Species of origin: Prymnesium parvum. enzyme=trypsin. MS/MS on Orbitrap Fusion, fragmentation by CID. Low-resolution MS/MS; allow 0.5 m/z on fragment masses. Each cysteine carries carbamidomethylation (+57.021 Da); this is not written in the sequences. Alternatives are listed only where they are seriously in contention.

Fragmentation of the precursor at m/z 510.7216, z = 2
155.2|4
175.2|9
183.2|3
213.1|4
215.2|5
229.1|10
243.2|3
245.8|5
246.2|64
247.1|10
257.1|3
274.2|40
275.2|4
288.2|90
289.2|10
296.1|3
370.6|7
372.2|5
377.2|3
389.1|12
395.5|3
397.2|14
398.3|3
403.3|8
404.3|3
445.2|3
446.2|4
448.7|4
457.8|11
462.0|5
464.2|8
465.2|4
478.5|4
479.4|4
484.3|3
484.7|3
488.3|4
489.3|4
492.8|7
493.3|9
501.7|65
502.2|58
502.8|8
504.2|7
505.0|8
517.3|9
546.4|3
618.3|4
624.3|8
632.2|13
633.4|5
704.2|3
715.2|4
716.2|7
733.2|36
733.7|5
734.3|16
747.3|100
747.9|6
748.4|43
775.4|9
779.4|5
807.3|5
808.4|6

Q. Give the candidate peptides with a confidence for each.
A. CLDDNDLR (0.99)

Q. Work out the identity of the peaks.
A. 747.3 y6, 288.2 y2, 501.7 precursor-H2O++, 246.2 a2, 274.2 b2, 733.2 b6, 632.2 y5, 389.1 b3, 175.2 y1, 517.3 y4, 403.3 y3, 504.2 b4, 716.2 b6-NH3, 633.4 y5 isotope, 715.2 b6-H2O, 618.3 b5, 404.3 y3 isotope

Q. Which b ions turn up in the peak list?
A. b2, b3, b4, b5 and b6.

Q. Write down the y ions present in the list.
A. y1, y2, y3, y4, y5 and y6.